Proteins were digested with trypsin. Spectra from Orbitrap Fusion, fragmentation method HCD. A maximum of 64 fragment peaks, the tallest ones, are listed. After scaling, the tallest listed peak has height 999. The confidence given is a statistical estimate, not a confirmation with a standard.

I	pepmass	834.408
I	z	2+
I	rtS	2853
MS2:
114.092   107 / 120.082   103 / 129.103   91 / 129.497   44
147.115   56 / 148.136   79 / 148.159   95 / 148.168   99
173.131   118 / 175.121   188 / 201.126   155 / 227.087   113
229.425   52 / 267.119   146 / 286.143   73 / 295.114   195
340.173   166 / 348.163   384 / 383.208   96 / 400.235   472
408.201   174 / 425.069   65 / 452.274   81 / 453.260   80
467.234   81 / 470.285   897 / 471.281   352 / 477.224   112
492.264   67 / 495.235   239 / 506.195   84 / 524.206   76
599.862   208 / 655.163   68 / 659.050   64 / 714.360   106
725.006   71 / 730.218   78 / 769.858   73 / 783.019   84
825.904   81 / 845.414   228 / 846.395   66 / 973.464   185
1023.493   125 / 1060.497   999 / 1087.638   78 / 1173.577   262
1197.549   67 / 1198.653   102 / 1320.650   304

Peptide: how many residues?
Number of residues: 15.

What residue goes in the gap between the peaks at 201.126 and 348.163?
The spacing comes out at 147.037. That corresponds to methionine (M) with oxidation, residue mass 147.035.

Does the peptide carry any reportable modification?
Yes. To report: oxidation on M3.

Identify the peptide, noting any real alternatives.
TVM[Oxidation]FISQMNEAPGAR
Confidence in the match: 0.99

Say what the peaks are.
175.121 (y1+), 400.235 (y4+), 714.360 (y7+), 973.464 (y9+), 1060.497 (y10+), 1173.577 (y11+), 1320.650 (y12+), 201.126 (b2+), 348.163 (b3+), 495.235 (b4+), 1197.549 (b10+), 383.208 (y4-NH3+), 477.224 (b4-H2O+), 173.131 (a2+), 467.234 (a4+), 267.119 (int. M[Oxidation]F-CO), 295.114 (int. M[Oxidation]F), 408.201 (int. M[Oxidation]FI), 120.082 (imm. F)

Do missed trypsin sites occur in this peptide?
There are none.

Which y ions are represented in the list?
y1, y4, y7, y9, y10, y11 and y12.

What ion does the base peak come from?
m/z 1060.497: y10+, the last 10 residues (SQMNEAPGAR), charge 1+.